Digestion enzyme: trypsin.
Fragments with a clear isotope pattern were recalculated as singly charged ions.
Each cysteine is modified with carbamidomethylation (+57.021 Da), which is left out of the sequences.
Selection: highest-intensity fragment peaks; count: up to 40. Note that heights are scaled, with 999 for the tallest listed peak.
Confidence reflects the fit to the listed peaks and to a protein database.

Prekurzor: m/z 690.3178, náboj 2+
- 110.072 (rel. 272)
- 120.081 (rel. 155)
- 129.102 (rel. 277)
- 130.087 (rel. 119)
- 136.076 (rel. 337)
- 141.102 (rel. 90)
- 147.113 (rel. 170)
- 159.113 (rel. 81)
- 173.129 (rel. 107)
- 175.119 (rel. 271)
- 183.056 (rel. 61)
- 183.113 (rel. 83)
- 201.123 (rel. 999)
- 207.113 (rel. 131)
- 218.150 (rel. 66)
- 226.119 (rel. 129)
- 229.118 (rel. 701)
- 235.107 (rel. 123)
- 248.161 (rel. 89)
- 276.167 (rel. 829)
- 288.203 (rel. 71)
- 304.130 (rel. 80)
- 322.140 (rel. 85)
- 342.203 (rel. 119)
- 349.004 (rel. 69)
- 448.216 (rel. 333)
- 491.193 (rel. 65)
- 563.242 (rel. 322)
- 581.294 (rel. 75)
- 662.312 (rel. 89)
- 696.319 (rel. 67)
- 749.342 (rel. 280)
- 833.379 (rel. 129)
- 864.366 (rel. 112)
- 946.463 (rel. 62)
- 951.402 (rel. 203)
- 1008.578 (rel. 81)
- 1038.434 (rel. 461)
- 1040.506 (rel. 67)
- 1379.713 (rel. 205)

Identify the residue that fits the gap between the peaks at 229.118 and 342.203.
gap=113.085; residue=leucine or isoleucine (L/I); residue mass=113.084

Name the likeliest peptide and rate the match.
- DLLSSDSVDGDTR (prob. 99%)

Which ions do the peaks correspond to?
175.12 y1 | 201.12 a2 | 229.12 b2 | 276.17 y2 | 342.20 b3 | 448.22 y4 | 563.24 y5 | 662.31 y6 | 749.34 y7 | 864.37 y8 | 951.40 y9 | 1038.43 y10

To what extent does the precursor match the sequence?
From the calculated m/z, 690.3179, an error of -0.1 ppm follows.

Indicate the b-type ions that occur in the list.
b2 and b3.

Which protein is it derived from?
SFRICE_004479 (SFRICE_004479, A0A2H1VAC5, Spodoptera frugiperda), residues 199 to 211 (other genes whose proteins hold it: 1).

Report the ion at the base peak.
The ion at m/z 201.123 is a2, corresponding to the first 2 residues (DL), charge 1+, minus CO.